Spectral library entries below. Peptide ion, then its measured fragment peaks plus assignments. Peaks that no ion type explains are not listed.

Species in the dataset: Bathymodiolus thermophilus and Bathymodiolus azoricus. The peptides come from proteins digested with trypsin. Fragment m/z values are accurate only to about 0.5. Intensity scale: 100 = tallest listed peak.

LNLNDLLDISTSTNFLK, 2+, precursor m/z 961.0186
m/z 407.39 ab 3 ion y3, m/z 455.17 ab 2 ion b4, m/z 521.33 ab 5 ion y4, m/z 552.22 ab 3 ion b5-H2O, m/z 622.37 ab 7 ion y5, m/z 665.30 ab 3 ion b6-H2O, m/z 666.34 ab 11 ion b6-NH3, m/z 683.45 ab 9 ion b6, m/z 709.40 ab 14 ion y6, m/z 779.32 ab 26 ion b7-NH3
m/z 780.29 ab 2 ion b7-NH3 iso1, m/z 796.37 ab 11 ion b7, m/z 797.34 ab 2 ion b7 iso1, m/z 810.45 ab 23 ion y7, m/z 847.38 ab 4 ion y15++, m/z 880.41 ab 3 ion y8-NH3, m/z 893.28 ab 5 ion b8-H2O, m/z 894.35 ab 7 ion b8-NH3, m/z 897.46 ab 100 ion y8, m/z 898.45 ab 5 ion y8 iso1
m/z 911.28 ab 14 ion b8, m/z 1007.56 ab 20 ion b9-NH3, m/z 1010.47 ab 26 ion y9, m/z 1024.40 ab 27 ion b9, m/z 1025.60 ab 2 ion b9 iso1, m/z 1111.47 ab 6 ion b10, m/z 1125.57 ab 57 ion y10, m/z 1126.44 ab 2 ion y10 iso1, m/z 1212.58 ab 5 ion b11, m/z 1220.60 ab 2 ion y11-H2O
m/z 1238.57 ab 38 ion y11, m/z 1239.55 ab 3 ion y11 iso1, m/z 1351.59 ab 14 ion y12, m/z 1400.60 ab 3 ion b13, m/z 1466.58 ab 6 ion y13, m/z 1514.74 ab 2 ion b14, m/z 1580.79 ab 5 ion y14, m/z 1644.81 ab 2 ion b15-NH3, m/z 1661.61 ab 5 ion b15, m/z 1693.70 ab 2 ion y15
m/z 1774.86 ab 7 ion b16
P(correct): 0.99